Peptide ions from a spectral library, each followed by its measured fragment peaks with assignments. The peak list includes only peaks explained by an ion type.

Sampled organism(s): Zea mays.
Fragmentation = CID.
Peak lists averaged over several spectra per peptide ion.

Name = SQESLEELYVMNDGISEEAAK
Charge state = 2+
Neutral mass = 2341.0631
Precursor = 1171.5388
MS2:
527.239[278] (b5-18)
545.248[257] (b5)
547.264[182] (y5)
634.294[744] (y6)
674.290[460] (b6)
785.320[200] (b7-18)
803.331[631] (b7)
804.400[331] (y8)
888.418[181] (a8)
898.403[261] (b8-18)
916.414[999] (b8)
919.424[269] (y9)
1033.466[618] (y10)
1061.467[160] (b9-18)
1079.475[646] (b9)
1162.521[241] (prec-18^2+)
1163.016[395] (prec-17^2+)
1178.544[509] (b10)
1263.575[481] (y12)
1309.583[157] (b11)
1426.638[285] (y13)
Est. probability: 0.99

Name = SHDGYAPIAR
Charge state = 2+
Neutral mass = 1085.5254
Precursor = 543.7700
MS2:
322.108[49] (b3-18)
340.121[65] (b3)
397.140[51] (b4)
456.285[143] (y4)
500.244[199] (y9^2+)
527.319[172] (y5)
532.201[124] (a5)
534.747[106] (prec-18^2+)
560.207[16] (b5)
631.234[161] (b6)
690.386[138] (y6)
747.405[584] (y7)
844.411[32] (y8-18)
862.429[999] (y8)
912.406[37] (b9)
Est. probability: 0.99